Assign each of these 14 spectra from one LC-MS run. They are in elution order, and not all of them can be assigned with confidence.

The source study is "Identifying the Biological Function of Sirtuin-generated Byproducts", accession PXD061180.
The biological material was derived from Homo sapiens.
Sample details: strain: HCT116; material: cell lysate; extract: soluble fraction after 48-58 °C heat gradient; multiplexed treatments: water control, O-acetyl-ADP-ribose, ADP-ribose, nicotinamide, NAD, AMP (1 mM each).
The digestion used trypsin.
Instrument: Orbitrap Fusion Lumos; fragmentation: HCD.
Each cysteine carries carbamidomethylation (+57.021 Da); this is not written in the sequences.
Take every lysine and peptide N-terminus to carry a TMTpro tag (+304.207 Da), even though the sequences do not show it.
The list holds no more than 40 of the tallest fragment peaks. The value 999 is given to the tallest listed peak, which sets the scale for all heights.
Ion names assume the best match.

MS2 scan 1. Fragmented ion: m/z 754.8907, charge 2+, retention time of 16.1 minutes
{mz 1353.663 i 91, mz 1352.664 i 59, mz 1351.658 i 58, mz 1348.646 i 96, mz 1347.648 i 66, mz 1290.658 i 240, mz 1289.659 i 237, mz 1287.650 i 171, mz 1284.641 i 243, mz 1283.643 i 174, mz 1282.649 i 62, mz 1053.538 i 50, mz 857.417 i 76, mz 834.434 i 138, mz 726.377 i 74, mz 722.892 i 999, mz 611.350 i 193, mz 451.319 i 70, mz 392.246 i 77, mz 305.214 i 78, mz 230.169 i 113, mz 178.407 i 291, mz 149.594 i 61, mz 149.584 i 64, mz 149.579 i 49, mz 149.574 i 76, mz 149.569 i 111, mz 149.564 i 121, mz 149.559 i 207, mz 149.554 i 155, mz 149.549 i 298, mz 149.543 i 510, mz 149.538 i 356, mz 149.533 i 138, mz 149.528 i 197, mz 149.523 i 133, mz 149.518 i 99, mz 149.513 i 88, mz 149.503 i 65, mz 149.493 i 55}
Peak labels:
305.214 → whole tag
392.246 → b1
451.319 → y1
611.350 → y2
722.892 → prec-CH4SO^2
726.377 → y3
834.434 → b5-CH4SO
857.417 → y4
1053.538 → y6-CH4SO
Proposed peptides:
1) SM[+15.9949]IMDCK, probability 0.85
Mods: oxidation on M2
From protein: Protein RCC2 (RCC2, Q9P258)
Species: Homo sapiens

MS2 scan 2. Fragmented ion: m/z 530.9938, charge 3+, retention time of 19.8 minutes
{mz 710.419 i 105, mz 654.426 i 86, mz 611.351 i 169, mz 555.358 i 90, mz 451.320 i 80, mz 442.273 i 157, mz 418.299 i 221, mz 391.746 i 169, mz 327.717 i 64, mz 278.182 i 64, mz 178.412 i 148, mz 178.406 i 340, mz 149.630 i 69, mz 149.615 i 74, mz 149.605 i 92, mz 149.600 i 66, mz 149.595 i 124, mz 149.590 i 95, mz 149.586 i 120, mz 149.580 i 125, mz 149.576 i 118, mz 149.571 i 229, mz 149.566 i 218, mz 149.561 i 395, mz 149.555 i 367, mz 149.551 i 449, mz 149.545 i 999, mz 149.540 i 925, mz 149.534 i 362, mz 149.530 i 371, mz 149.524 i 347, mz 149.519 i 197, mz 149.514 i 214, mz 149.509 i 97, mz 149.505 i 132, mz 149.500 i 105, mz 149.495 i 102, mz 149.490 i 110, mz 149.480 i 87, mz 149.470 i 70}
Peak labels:
278.182 → b2^2
327.717 → b3^2
391.746 → b4^2
442.273 → b1
451.320 → y1
555.358 → b2
611.351 → y2
654.426 → b3
710.419 → y3
Proposed peptides:
1) HIVQVVCK, probability 0.90
Mods: only the fixed ones
From protein: Chloride intracellular channel protein 1 (CLIC1, O00299)
Species: Homo sapiens

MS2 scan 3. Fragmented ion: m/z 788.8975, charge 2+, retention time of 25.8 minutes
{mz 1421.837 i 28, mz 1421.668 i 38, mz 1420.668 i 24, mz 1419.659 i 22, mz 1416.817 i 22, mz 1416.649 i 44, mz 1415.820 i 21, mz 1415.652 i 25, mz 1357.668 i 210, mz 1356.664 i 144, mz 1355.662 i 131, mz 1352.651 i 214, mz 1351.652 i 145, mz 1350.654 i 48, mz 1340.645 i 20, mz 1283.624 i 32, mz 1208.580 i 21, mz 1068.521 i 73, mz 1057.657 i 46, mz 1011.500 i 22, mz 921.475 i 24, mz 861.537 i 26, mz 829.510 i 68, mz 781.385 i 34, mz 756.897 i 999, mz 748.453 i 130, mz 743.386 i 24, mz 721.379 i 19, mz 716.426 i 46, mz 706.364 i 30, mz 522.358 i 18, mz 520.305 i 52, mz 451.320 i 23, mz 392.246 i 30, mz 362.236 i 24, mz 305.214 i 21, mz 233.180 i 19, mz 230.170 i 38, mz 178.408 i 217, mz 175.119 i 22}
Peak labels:
175.119 → y1
305.214 → whole tag
362.236 → b1
706.364 → y6
756.897 → prec-CH4SO^2
921.475 → b7-CH4SO
1011.500 → y9
1068.521 → y10
Proposed peptides:
1) GM[+15.9949]GGFTNVNFGR, probability 0.85
Mods: oxidation on M2
From protein: DnaJ homolog subfamily B member 1 (DNAJB1, P25685)
Species: Homo sapiens

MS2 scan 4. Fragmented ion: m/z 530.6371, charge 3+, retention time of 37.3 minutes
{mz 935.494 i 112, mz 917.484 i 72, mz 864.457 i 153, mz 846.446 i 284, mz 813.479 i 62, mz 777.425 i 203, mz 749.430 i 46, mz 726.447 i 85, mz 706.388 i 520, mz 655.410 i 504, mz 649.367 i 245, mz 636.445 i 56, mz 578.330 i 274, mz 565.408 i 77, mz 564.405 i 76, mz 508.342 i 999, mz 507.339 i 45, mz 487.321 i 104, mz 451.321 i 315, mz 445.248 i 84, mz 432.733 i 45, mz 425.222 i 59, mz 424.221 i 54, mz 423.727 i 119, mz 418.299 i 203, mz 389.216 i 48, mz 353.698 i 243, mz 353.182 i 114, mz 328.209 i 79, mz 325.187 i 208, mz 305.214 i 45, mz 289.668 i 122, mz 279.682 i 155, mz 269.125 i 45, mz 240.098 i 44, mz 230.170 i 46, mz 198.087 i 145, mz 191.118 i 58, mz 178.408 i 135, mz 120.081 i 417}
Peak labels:
120.081 → Imm-F
305.214 → whole tag
328.209 → y3^2
418.299 → b1
451.321 → y1
508.342 → y2
578.330 → b2
649.367 → b3
655.410 → y3
706.388 → b4
726.447 → y4
749.430 → a5
777.425 → b5
813.479 → y5
846.446 → b6-H2O
864.457 → b6
917.484 → b7-H2O
935.494 → b7
Proposed peptides:
1) ICAGASAFGK, probability 0.99
Mods: only the fixed ones
From protein: Electron transfer flavoprotein subunit alpha, mitochondrial (ETFA, P13804)
Species: Homo sapiens

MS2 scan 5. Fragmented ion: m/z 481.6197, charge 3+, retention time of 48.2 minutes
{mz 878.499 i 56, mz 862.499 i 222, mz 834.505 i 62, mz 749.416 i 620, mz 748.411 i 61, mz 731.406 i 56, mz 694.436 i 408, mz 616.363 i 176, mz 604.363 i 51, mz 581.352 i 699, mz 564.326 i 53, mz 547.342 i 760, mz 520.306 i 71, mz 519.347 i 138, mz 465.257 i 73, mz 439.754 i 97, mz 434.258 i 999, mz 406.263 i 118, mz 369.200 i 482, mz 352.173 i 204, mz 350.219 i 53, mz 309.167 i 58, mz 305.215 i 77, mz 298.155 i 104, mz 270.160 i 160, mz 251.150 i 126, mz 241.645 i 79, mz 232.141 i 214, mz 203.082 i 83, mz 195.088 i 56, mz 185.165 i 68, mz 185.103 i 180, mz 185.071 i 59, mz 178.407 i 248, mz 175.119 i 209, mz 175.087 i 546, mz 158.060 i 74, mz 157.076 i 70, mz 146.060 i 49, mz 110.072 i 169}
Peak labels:
110.072 → Imm-H
175.119 → y1
185.103 → y3^2
195.088 → int. HG
232.141 → y2
241.645 → y4^2
251.150 → int. IH
305.215 → whole tag
350.219 → int. VIH
352.173 → y3-NH3
369.200 → y3
406.263 → a1
434.258 → b1
465.257 → y4-NH3
519.347 → a2
547.342 → b2
564.326 → y5-NH3
581.352 → y5
694.436 → y6
731.406 → b3-H2O
749.416 → b3
834.505 → a4
862.499 → b4
Proposed peptides:
1) ELW[+15.9949]LVIHGR, probability 0.90
Mods: oxidation on W3
From protein: Cytochrome b5 type B (CYB5B, O43169)
Species: Homo sapiens

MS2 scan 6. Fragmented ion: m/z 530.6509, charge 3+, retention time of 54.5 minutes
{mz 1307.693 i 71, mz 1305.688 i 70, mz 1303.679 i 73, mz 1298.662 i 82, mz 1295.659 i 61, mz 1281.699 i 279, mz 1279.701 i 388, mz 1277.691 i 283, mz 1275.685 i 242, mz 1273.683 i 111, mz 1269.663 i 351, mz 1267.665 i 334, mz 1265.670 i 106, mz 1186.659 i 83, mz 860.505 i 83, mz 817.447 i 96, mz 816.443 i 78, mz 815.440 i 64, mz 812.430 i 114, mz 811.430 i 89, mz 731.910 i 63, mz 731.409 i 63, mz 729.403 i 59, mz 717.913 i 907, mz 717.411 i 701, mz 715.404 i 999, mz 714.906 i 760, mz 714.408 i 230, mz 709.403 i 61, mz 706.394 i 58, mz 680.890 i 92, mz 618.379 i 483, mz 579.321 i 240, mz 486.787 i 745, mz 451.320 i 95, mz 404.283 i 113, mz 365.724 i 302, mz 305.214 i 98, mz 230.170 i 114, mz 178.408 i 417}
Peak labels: nothing assigned
Proposed peptides: no reliable match

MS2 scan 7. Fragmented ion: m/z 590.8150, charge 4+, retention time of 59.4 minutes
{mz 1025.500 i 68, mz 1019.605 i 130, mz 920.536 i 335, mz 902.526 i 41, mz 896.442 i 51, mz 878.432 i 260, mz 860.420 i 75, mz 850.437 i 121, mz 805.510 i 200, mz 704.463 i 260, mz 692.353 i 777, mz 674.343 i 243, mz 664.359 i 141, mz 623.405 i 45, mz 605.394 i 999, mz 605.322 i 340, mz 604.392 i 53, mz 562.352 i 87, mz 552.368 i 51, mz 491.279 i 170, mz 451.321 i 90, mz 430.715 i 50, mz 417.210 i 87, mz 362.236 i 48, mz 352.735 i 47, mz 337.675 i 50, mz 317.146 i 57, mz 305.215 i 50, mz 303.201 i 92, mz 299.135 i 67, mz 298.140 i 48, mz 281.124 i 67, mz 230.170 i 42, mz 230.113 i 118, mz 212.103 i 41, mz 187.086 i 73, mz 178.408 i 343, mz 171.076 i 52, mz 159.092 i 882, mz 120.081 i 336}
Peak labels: nothing assigned
Proposed peptides: unknown

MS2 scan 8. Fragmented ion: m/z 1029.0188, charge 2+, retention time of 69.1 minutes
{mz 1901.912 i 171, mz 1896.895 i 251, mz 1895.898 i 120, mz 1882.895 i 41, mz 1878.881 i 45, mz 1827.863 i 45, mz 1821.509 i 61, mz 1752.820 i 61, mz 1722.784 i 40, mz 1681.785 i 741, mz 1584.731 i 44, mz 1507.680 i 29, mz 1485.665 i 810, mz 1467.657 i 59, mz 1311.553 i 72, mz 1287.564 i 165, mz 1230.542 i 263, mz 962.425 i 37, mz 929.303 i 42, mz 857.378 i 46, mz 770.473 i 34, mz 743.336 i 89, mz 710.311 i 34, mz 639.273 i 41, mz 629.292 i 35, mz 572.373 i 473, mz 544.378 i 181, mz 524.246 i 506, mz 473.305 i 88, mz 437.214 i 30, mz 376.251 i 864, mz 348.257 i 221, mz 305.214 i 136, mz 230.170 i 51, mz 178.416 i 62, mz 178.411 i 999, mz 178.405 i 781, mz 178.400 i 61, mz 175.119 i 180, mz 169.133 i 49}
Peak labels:
175.119 → y1
305.214 → whole tag
348.257 → a1
376.251 → b1
437.214 → y3
473.305 → b2
524.246 → y4
544.378 → a3
572.373 → b3
629.292 → int. PTGE[-18.0106]VY
639.273 → y5
710.311 → y6
743.336 → y13^2
770.473 → b5
857.378 → y7
1230.542 → y10
1287.564 → y11
1467.657 → y13-H2O
1485.665 → y13
1584.731 → y14
1681.785 → y15
Proposed peptides:
1) APVPTGE[-18.0106]VYFADSFDR, probability 0.85
Mods: dehydration on E7
From protein: Calnexin (CANX, P27824)
Species: Homo sapiens

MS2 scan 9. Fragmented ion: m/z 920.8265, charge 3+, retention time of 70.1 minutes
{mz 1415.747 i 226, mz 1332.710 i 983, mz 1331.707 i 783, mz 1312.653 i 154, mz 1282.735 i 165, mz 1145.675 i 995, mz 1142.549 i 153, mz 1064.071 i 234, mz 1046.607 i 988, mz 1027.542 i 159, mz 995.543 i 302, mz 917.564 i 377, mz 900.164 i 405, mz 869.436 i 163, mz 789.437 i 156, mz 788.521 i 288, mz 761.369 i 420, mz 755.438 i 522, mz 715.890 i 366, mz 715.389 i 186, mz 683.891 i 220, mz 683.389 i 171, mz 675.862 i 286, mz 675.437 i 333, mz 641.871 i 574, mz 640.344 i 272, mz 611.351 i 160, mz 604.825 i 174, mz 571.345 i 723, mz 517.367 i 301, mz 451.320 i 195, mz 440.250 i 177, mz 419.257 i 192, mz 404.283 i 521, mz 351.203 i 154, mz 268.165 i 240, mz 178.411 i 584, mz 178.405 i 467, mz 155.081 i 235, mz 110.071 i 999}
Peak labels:
110.071 → Imm-H
155.081 → int. PG
268.165 → int. PGI
404.283 → b1
440.250 → int. PGITA
517.367 → b2
571.345 → y6
641.871 → b9^2
675.437 → b4
715.389 → b10^2
788.521 → b5
917.564 → b6
1046.607 → b7
1145.675 → b8
1282.735 → b9
1331.707 → y13
1332.710 → y13 13C
Proposed peptides:
1) VIGTLEEVHM[+15.9949]PQNGINHPGITAL, probability 0.90
Mods: oxidation on M10
From protein: Ran GTPase-activating protein 1 (RANGAP1, P46060)
Species: Homo sapiens

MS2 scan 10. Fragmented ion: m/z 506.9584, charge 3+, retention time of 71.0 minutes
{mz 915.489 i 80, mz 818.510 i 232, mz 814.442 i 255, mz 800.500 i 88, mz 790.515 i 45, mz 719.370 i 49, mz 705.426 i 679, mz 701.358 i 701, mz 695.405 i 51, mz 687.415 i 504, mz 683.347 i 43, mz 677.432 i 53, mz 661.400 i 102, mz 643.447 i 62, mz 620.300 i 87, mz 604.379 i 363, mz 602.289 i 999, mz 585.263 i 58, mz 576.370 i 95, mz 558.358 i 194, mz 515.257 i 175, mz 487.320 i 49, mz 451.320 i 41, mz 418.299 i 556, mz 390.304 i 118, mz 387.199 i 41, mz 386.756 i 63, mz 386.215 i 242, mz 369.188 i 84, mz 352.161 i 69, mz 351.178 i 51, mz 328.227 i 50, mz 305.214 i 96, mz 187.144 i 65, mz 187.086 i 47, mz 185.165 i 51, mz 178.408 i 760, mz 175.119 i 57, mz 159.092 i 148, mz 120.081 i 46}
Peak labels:
159.092 → Imm-W
175.119 → y1
305.214 → whole tag
351.178 → y6^2
369.188 → y3-NH3
386.215 → y3
390.304 → a1
418.299 → b1
515.257 → y4
585.263 → y5-NH3
602.289 → y5
604.379 → b2
677.432 → a3
683.347 → y6-H2O
687.415 → b3-H2O
701.358 → y6
705.426 → b3
790.515 → a4
800.500 → b4-H2O
814.442 → y7
818.510 → b4
915.489 → y8
Proposed peptides:
1) LWTLVSEQT[-18.0106]R, probability 0.75
2) LWTLVSE[-18.0106]QTR, probability 0.10
Localization is not certain.
From protein: Large ribosomal subunit protein uL15 (RPL27A, P46776)
Species: Homo sapiens

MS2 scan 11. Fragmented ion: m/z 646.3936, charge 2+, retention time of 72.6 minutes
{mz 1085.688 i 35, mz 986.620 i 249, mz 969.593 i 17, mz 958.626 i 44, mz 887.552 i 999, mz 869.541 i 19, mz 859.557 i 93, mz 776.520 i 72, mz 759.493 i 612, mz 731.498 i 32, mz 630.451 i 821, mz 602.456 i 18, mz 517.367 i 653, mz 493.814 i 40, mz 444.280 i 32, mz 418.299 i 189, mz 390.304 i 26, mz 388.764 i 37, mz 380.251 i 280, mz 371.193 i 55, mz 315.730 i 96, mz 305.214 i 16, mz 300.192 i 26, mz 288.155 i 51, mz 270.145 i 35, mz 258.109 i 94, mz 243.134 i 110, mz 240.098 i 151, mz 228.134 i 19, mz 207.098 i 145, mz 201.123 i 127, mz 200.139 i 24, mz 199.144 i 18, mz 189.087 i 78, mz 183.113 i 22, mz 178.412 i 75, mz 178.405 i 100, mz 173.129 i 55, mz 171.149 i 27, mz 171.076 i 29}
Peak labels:
171.149 → int. VV-CO
173.129 → int. VT-CO
183.113 → int. VT-H2O
189.087 → y2-H2O
199.144 → int. VV
200.139 → int. QV-CO
201.123 → int. VT
207.098 → y2
228.134 → int. QV
240.098 → int. EQ-H2O
243.134 → int. LE
258.109 → int. EQ
288.155 → y3-H2O
300.192 → int. VVT
305.214 → whole tag
371.193 → int. LEQ
390.304 → a1
418.299 → b1
517.367 → b2
602.456 → a3
630.451 → b3
731.498 → a4
759.493 → b4
859.557 → a5
869.541 → b5-H2O
887.552 → b5
958.626 → a6
969.593 → b6-NH3
986.620 → b6
1085.688 → b7
Proposed peptides:
1) LVLEQVVTS, probability 0.99
Mods: only the fixed ones
From protein: Importin-5 (IPO5, O00410)
Species: Homo sapiens

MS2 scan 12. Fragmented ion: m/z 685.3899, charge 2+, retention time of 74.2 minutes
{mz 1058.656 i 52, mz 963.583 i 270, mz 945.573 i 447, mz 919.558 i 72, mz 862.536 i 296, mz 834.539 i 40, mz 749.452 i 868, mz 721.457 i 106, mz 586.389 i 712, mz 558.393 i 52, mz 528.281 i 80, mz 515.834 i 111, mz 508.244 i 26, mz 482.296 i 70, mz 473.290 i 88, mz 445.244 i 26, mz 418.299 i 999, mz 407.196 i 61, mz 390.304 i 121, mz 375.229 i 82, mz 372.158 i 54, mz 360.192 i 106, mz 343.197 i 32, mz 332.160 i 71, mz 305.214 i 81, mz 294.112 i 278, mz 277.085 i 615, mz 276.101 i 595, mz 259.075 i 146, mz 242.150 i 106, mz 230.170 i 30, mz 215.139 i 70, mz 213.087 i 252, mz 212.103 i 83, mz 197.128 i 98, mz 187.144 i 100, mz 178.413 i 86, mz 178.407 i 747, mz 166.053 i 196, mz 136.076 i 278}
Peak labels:
136.076 → Imm-Y
166.053 → y1
187.144 → int. LT-CO
197.128 → int. LT-H2O
215.139 → int. LT
242.150 → int. IQ
276.101 → y2-H2O
277.085 → y2-NH3
294.112 → y2
305.214 → whole tag
332.160 → int. PAY
343.197 → y3-CH4SO
390.304 → a1
407.196 → y3
418.299 → b1
445.244 → int. PAYL
508.244 → y4
558.393 → a3
586.389 → b3
721.457 → a4
749.452 → b4
834.539 → a5
862.536 → b5
945.573 → b6-H2O
963.583 → b6
1058.656 → b7-H2O
Proposed peptides:
1) LPAYLTIQM[+15.9949], probability 0.99
Mods: oxidation on M9
From protein: Ubiquitin carboxyl-terminal hydrolase 14 (USP14, P54578)
Species: Homo sapiens

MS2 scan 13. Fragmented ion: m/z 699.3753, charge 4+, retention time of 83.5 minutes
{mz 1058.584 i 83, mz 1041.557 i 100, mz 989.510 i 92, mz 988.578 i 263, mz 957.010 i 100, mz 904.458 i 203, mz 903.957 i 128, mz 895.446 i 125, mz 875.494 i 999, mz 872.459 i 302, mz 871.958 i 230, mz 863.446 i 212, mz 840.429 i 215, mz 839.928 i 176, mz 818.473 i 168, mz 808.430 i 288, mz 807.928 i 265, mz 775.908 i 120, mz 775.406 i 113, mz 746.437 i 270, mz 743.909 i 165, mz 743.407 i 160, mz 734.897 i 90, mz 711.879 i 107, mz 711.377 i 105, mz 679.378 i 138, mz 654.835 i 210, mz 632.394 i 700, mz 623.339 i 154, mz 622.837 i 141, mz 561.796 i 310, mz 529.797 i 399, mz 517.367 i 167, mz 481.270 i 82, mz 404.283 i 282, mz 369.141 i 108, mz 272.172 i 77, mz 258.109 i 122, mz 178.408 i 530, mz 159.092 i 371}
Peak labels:
159.092 → Imm-W
258.109 → int. QE
272.172 → y2
404.283 → b1
517.367 → b2
529.797 → y9-CH4SO^2
561.796 → y9^2
622.837 → y10-CH4SO^2
623.339 → y10-CH4SO^2 13C
632.394 → b3
654.835 → y10^2
679.378 → y11-CH4SO^2
711.377 → y11^2
711.879 → y11^2 13C
743.407 → y12-CH4SO^2
743.909 → y12-CH4SO^2 13C
775.406 → y12^2
775.908 → y12^2 13C
807.928 → y13-CH4SO^2
808.430 → y13-CH4SO^2 13C
818.473 → b4
839.928 → y13^2
840.429 → y13^2 13C
871.958 → y14-CH4SO^2
872.459 → y14-CH4SO^2 13C
875.494 → b5
895.446 → y14-NH3^2
903.957 → y14^2
904.458 → y14^2 13C
988.578 → b6
1058.584 → y9-CH4SO
Proposed peptides:
1) VLDWGLQEQLWPHM[+15.9949]EALRPR, probability 0.95
Mods: oxidation on M14
From protein: Inositol-3-phosphate synthase 1 (ISYNA1, Q9NPH2)
Species: Homo sapiens

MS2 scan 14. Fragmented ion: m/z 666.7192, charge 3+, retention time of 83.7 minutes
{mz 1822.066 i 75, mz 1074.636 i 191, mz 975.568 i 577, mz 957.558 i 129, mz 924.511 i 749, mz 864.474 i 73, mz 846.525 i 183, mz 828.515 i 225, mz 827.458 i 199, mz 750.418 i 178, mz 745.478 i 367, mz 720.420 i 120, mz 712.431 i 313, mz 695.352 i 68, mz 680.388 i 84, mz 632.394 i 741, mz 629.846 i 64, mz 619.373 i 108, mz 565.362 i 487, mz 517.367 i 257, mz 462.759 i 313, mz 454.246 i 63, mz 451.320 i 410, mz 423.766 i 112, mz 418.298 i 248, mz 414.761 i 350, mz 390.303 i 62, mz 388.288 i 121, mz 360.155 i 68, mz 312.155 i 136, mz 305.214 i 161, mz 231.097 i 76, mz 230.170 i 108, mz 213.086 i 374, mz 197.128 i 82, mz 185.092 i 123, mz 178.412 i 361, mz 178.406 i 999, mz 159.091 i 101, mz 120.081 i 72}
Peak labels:
120.081 → Imm-F
185.092 → int. PD-CO
197.128 → int. VP
213.086 → int. PD
231.097 → int. TE
305.214 → whole tag
312.155 → int. VPD
360.155 → int. PDF
390.303 → a1
418.298 → b1
451.320 → y1
454.246 → y5-NH3^2
462.759 → y5^2
517.367 → b2
565.362 → y2
632.394 → b3
712.431 → y3
745.478 → b4
827.458 → y4
828.515 → b5-H2O
846.525 → b5
924.511 → y5
957.558 → b6-H2O
975.568 → b6
1074.636 → b7
Proposed peptides:
1) LVDITEVPDFNK, probability 0.99
Mods: only the fixed ones
From protein: Thioredoxin-like protein 4A (TXNL4A, P83876)
Species: Homo sapiens